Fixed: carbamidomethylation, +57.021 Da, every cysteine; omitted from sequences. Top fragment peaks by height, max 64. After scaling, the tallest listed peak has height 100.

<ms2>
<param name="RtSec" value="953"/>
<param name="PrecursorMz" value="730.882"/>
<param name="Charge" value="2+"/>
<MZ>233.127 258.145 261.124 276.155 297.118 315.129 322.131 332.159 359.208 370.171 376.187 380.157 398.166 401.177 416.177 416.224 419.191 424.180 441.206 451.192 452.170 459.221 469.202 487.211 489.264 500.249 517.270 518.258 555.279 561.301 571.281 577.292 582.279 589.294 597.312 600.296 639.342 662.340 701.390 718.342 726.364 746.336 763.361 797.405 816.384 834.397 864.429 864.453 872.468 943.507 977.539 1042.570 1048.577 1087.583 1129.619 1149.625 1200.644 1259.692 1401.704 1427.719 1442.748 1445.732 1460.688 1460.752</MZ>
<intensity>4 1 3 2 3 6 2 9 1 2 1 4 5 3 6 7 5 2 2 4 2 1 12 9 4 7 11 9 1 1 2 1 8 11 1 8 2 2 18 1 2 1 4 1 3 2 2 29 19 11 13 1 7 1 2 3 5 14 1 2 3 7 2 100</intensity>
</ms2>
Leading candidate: PYASVAPISEAVEK 99%
Chemical formula: C66H105N15O22 | Bonds covered: 7 of 13 | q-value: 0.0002 | From protein: Uncharacterized protein (Amuc_1411, B2UKW1) | Location: 138-151 | Precursor neutral mass: 1459.749 Da | Specificity: one end was not made by the enzyme | Order not fixed by the main ion series: P1-Y2, P7-I8, S9-V12, E13-K14
Marked peaks: a2 = 233.127, y2-H2O = 258.145, b2 = 261.124, y2 = 276.155, b3 = 332.159, b4-H2O = 401.177, b4 = 419.191, b5-H2O = 500.249, b5 = 518.258, a6 = 561.301, b6-H2O = 571.281, b6 = 589.294, y6 = 662.340, y8 = 872.468, y9 = 943.507, y10 = 1042.570, y11 = 1129.619, y12 = 1200.644, p = 1460.752

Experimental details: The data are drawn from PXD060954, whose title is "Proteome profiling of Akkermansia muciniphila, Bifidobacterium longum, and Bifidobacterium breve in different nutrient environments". Organism(s): Akkermansia muciniphila ATCC BAA-835. Sample conditions: strain: ATCC BAA-835; treatment: monoculture; medium: BHI base medium; material: cell pellet; time: 24 h. Enzyme used for proteolysis: trypsin. The mass spectrometer used for acquisition was timsTOF Pro.